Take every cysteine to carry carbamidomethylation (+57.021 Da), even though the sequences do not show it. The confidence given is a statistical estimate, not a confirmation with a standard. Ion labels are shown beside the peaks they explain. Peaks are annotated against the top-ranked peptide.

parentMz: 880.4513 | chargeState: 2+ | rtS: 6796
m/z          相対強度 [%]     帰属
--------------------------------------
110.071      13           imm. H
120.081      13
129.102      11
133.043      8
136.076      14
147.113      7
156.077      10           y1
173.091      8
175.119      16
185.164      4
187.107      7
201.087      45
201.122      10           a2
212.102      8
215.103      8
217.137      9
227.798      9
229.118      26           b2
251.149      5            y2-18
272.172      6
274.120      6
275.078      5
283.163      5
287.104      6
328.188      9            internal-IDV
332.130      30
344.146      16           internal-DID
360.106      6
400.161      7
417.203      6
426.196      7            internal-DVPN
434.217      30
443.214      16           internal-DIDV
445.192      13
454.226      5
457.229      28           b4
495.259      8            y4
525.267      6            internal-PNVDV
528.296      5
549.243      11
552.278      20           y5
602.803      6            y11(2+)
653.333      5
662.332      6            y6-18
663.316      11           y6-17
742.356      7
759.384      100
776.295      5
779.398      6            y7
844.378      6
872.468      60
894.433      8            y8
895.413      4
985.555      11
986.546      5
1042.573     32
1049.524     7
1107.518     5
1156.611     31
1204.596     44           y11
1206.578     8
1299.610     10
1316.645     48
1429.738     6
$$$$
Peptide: LDIDVPNVDVQGPELH (confidence 98%)
Chemical formula: C77H122N20O27
Calculated monoisotopic mass: 1758.8788 Da
Share of listed intensity explained: 28%
Cleavages seen: 8 of 15
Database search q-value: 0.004
Protein: AHNAK nucleoprotein (Ahnak, E9Q616)
Location: 858-873
Taxon: Mus musculus
Specificity: one end was not made by the enzyme
Order not shown by the fragments: L1-D2, I3-D4, P6-V8, V10-Q11, P13-L15

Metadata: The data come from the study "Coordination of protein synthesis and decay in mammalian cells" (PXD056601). Sample source (organism): Mus musculus. The study asks how changes in global protein synthesis rates alter protein degradation and dilution rates in mammalian cells. It combines live-cell imaging and modelling with label-free proteomics of mouse fibroblasts (NIH/3T3) and mouse embryonic stem cells (CGR8) treated with cycloheximide or DMSO vehicle. Cleaved with trypsin. Fragmentation: HCD; instrument: Orbitrap Exploris 480.